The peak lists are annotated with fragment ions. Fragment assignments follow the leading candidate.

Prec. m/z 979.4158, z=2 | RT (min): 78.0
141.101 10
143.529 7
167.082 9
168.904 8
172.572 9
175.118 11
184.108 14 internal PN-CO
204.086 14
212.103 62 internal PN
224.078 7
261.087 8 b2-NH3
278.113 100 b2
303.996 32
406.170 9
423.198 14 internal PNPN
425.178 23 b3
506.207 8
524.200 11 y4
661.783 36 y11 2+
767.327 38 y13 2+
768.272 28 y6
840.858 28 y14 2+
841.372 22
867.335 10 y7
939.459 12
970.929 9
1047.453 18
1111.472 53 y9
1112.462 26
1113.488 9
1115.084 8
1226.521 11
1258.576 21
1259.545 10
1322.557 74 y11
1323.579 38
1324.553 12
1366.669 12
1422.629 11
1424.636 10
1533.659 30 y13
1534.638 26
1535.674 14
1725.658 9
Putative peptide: YNFPNPNPFVEDDM[Oxidation]DK (confidence 90%)
PTMs: oxidation on M14
Calculated monoisotopic mass: 1956.8200 Da
Error: -1.5 ppm
Backbone bonds with an ion: 7 of 15
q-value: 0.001
Species: Bos taurus
Precursor neutral mass: 1956.817 Da

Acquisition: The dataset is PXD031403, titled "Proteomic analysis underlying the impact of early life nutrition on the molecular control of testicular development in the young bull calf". The sample originates from Bos taurus. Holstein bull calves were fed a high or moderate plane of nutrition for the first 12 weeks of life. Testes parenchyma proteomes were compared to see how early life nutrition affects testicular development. Conditions of this sample: material: testes parenchyma. Cleavage enzyme: trypsin. The instrument in this experiment was Q Exactive; ions were fragmented by HCD.